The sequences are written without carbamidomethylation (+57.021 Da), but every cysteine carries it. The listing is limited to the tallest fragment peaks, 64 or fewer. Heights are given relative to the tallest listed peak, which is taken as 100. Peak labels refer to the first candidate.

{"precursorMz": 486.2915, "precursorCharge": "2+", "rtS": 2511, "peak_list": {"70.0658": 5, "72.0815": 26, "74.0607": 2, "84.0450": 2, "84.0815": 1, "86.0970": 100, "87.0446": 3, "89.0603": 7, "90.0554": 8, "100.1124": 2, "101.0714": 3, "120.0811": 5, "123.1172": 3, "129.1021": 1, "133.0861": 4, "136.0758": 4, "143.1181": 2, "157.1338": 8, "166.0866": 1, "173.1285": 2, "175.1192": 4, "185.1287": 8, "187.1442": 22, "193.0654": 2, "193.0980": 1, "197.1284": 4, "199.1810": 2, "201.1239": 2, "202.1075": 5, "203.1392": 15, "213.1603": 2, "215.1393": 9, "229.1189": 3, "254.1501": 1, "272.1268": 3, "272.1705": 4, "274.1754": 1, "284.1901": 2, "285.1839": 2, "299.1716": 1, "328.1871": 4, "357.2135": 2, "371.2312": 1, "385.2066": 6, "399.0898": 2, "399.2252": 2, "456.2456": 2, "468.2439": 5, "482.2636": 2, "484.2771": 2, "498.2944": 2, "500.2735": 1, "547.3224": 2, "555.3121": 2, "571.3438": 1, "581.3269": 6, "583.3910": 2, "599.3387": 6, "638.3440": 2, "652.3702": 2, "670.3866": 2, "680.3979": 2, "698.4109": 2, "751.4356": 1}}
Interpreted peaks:
90.0554  y1
203.1392  y2
274.1754  y3
215.1393  b2
371.2312  b4
599.3387  b6
698.4109  b7
185.1287  y2-H2O
197.1284  b2-H2O
254.1501  b3-H2O
468.2439  b5-H2O
581.3269  b6-H2O
680.3979  b7-H2O
751.4356  b8-H2O
74.0607  a1
187.1442  a2
571.3438  a6
201.1239  int DL-CO
213.1603  int LV
229.1189  int DL
272.1268  int GVD
328.1871  int VDL
385.2066  int LGVD
399.2252  int DLVA
72.0815  immonium V
86.0970  immonium L/I
Interpretation: TLGVDLVALA
Estimated probability: 99%
PTMs: none | Theoretical neutral mass: 970.5699 Da | Precursor mass error: -1.5 ppm | Bonds covered: 6 of 9 | From protein: Multifunctional protein CAD (CAD, P27708) | Residues: 1229-1238 | Protein's organism: Homo sapiens | Measured neutral mass: 970.568 Da | Residues whose order the peaks leave open: T1-L2, G3-V4, D5-L6

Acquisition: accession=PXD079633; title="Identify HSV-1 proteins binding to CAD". Organism: Homo sapiens. The sample: strain: HEK293T; material: cell lysate; genotype: overexpression of Flag-tagged CAD; treatment: HSV-1 infection. The proteins underwent trypsin digestion. Note that the data were acquired on Q Exactive with HCD fragmentation.